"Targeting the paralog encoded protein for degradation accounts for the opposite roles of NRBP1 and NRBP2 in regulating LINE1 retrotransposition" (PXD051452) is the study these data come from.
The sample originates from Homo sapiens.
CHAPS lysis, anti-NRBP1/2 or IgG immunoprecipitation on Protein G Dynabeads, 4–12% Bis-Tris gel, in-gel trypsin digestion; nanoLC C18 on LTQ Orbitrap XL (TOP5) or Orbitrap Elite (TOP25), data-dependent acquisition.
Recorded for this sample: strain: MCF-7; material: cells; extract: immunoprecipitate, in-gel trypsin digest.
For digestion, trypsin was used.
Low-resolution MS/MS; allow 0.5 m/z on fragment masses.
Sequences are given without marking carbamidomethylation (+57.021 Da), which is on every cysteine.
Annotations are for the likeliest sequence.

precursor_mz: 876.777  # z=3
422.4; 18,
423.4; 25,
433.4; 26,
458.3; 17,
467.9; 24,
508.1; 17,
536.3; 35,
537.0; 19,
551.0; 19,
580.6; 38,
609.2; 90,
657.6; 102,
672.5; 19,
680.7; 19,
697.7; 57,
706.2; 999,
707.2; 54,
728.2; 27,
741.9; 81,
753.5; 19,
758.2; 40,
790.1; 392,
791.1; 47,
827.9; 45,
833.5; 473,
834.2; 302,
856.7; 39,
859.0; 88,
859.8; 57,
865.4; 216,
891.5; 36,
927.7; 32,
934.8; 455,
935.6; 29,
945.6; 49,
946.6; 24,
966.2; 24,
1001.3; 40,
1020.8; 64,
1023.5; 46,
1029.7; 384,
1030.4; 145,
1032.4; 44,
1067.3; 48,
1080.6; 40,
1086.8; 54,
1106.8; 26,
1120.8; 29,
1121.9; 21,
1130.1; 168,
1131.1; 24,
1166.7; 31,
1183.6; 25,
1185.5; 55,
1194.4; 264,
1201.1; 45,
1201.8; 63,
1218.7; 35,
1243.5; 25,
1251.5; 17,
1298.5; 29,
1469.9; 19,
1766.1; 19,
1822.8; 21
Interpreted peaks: 467.9: y(9)++, 580.6: y(11)++ +PQ, 609.2: y(12)++ +G, 657.6: y(13)++ +P, 706.2: y(14)++ +P, 741.9: y(15)++ +A, 790.1: y(16)++ +P, 833.5: y(17)++ +S, 934.8: y(19)++ +SD, 1029.7: y(20)++ +W[Trp->Kynurenin], 1194.4: y(23)++ +ESL, 458.3: b(4), 1822.8: b(18), 1032.4: b(9)-H2O
Sequence: QLESLW[Trp->Kynurenin]SDSPAPPGPQAGPPSRPPR
Probability: 85%
Mods: oxidation to kynurenine on W6 | Chemical formula: C115H178N34O37 | Calculated mass: 2627.3092 Da | Bonds covered: 13 of 24 | Source protein: RelA-associated inhibitor (PPP1R13L, Q8WUF5) | Position in protein: 45-69 | Species: Homo sapiens | Observed mass: 2627.309 Da